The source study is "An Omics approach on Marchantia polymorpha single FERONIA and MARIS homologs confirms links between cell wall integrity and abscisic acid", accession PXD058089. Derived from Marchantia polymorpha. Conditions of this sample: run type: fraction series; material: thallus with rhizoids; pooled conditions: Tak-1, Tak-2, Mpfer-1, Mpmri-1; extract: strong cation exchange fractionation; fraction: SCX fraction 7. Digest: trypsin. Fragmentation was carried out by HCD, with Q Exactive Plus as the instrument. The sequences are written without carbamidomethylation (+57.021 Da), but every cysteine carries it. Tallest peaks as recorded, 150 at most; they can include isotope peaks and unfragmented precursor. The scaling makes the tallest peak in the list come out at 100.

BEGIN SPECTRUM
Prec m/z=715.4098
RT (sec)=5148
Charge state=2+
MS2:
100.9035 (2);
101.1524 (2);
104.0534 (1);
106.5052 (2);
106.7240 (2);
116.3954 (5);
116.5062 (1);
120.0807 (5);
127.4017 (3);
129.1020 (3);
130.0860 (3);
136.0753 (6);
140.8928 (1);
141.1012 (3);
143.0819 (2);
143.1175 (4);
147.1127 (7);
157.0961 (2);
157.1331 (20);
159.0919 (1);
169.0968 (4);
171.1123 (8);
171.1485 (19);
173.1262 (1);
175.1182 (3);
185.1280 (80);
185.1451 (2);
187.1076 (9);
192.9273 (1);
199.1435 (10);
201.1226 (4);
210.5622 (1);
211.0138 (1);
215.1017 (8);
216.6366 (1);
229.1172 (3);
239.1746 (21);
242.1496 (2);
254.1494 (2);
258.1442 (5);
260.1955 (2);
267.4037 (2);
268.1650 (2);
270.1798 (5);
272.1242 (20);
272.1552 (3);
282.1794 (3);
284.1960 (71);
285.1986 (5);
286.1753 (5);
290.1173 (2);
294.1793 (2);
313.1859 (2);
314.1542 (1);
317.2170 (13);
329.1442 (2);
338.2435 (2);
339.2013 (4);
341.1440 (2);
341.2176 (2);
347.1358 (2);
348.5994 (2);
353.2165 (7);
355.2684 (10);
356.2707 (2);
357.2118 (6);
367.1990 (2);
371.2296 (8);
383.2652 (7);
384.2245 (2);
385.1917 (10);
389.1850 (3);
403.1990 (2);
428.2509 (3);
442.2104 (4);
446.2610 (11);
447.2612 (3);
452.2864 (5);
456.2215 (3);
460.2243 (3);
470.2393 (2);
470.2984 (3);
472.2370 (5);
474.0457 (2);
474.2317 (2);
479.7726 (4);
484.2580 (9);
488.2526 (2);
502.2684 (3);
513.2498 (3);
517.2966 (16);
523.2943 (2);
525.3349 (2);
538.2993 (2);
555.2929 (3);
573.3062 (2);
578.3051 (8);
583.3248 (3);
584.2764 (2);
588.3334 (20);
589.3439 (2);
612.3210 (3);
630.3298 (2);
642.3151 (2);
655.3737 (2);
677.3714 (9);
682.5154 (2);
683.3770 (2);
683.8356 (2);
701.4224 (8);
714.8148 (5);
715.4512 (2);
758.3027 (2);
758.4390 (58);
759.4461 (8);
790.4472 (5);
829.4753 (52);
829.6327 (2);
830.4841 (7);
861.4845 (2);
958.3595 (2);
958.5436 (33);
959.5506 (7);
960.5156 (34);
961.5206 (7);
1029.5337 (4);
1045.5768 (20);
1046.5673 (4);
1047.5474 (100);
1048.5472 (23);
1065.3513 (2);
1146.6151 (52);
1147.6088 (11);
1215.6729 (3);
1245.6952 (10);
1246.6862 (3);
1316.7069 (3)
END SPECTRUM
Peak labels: 104.0534 M immonium; 129.1020 y1-H2O; 130.0860 y1-NH3; 143.0819 AA internal; 143.1175 AV-CO internal; 147.1127 y1; 157.1331 a2; 169.0968 VS-H2O internal; 171.1123 AV internal; 171.1485 VV-CO internal; 185.1280 b2; 187.1076 VS internal; 199.1435 VV internal; 242.1496 AGL internal; 260.1955 y2; 268.1650 VVS-H2O internal; 270.1798 AVV internal; 284.1960 b3; 285.1986 b3 iso1; 286.1753 VVS internal; 290.1173 SMA internal; 313.1859 AGLA internal; 317.2170 y3; 329.1442 AAEG internal; 347.1358 SMAG internal; 355.2684 a4; 356.2707 a4 iso1; 357.2118 AVVS internal; 383.2652 b4; 389.1850 VSMA internal; 428.2509 y4-H2O; 446.2610 y4; 447.2612 y4 iso1; 452.2864 b5-H2O; 470.2984 b5; 517.2966 y5; 583.3248 b6-H2O; 588.3334 y6; 701.4224 y7; 758.4390 y8; 759.4461 y8 iso1; 829.4753 y9; 830.4841 y9 iso1; 960.5156 y10; 961.5206 y10 iso1; 1029.5337 y11-H2O; 1047.5474 y11; 1048.5472 y11 iso1; 1146.6151 y12; 1147.6088 y12 iso1
Best hit: LAVVSMAGLAAEGLK
Est. probability: 99%
Alternative assignments: none found
Elemental formula: C63H112N16O19S | Precursor mass error: +2.8 ppm | Intensity explained: 67% | Precursor neutral mass: 1428.805 Da
Probable co-eluting peptide: DVGLSPAIVGAFQR, charge 2, m/z 715.39; its peaks: 175.1182 y1; 215.1017 b2; 272.1242 b3; 472.2370 b5; 578.3051 y5; 677.3714 y6; 958.5436 y9; 1045.5768 y10; 1215.6729 y12